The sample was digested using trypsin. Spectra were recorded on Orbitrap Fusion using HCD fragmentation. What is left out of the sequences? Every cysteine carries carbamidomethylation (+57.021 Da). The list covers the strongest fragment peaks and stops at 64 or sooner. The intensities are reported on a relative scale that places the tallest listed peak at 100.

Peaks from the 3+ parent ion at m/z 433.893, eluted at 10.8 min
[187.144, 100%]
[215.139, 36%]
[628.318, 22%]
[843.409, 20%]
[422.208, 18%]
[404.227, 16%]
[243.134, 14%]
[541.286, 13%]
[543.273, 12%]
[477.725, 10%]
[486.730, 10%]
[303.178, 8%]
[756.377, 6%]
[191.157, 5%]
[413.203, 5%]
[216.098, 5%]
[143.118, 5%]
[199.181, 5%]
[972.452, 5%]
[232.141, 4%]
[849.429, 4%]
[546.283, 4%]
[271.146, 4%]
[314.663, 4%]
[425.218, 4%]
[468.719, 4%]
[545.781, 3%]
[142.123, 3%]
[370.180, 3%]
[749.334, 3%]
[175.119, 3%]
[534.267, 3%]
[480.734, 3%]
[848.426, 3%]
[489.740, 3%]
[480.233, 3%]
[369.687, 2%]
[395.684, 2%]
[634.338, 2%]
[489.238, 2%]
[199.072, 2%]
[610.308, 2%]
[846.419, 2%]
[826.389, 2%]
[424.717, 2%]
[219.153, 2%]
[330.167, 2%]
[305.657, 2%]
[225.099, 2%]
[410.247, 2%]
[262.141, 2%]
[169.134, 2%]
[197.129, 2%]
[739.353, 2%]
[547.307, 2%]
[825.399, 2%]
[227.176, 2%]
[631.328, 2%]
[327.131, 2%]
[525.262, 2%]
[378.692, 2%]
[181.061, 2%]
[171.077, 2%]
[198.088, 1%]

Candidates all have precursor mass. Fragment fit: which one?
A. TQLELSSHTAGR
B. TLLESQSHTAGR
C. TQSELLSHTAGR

B, which is TLLESQSHTAGR. Matched fragment ions of the b and y series: 8 for A, 16 for B and 8 for C.

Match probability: 99%
Marked peaks: 175.12 y1 | 232.14 y2 | 303.18 y3 | 404.23 y4 | 541.29 y5 | 271.15 y5++ | 628.32 y6 | 314.66 y6++ | 756.38 y7 | 378.69 y7++ | 843.41 y8 | 422.21 y8++ | 972.45 y9 | 486.73 y9++ | 543.27 y10++ | 215.14 b2 | 262.14 y5-H2O++ | 610.31 y6-H2O | 305.66 y6-H2O++ | 739.35 y7-NH3 | 369.69 y7-H2O++ | 370.18 y7-NH3++ | 825.40 y8-H2O | 826.39 y8-NH3 | 413.20 y8-H2O++ | 477.73 y9-H2O++ | 534.27 y10-H2O++ | 197.13 b2-H2O | 187.14 a2 | 198.09 int(SQ-H2O) | 199.18 int(LL-CO) | 216.10 int(SQ) | 225.10 int(SH) | 227.18 int(LL) | 243.13 int(LE) | 330.17 int(LES)